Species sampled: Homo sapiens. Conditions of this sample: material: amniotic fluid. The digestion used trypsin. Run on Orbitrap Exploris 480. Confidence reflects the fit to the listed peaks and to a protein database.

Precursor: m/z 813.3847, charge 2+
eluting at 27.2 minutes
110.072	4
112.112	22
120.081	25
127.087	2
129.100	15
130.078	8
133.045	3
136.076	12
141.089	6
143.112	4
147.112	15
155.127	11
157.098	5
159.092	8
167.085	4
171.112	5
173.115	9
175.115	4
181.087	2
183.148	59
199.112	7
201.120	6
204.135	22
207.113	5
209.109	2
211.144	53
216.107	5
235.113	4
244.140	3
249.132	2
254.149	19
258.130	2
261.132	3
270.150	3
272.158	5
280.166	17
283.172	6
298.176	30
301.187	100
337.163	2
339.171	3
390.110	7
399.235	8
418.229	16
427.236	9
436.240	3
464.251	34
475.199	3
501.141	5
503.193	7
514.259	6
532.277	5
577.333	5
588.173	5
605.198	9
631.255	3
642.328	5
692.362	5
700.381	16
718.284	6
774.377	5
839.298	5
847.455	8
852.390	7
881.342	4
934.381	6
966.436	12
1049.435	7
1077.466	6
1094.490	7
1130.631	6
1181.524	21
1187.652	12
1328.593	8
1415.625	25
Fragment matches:
y1: 147.112
y2: 204.135
y3: 301.187
y4: 464.251
y5: 577.333
y6: 692.362
y7: 852.390
y8: 966.436
y9: 1094.490
y10: 1181.524
y11: 1328.593
y12: 1415.625
b2: 211.144
b3: 298.176
b5: 532.277
b7: 774.377
b9: 1049.435
y9-NH3: 1077.466
b3-H2O: 280.166
b4-H2O: 427.236
b6-H2O: 642.328
a1: 112.112
a2: 183.148
int(NC[Carbamidomethyl]D): 390.110
int(NC[Carbamidomethyl]DI): 503.193
imm. F: 120.081
imm. Y: 136.076
Call: [Delta:H(2)C(2)]-IASFSQNC[Carbamidomethyl]DIYPGK
Confidence: 0.85
Intensity explained: 65%
Cleavages seen: 12 of 13
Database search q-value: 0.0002
From protein: Kininogen-1 (KNG1, P01042)
Species: Homo sapiens
Residues whose order the peaks leave open: I1-A2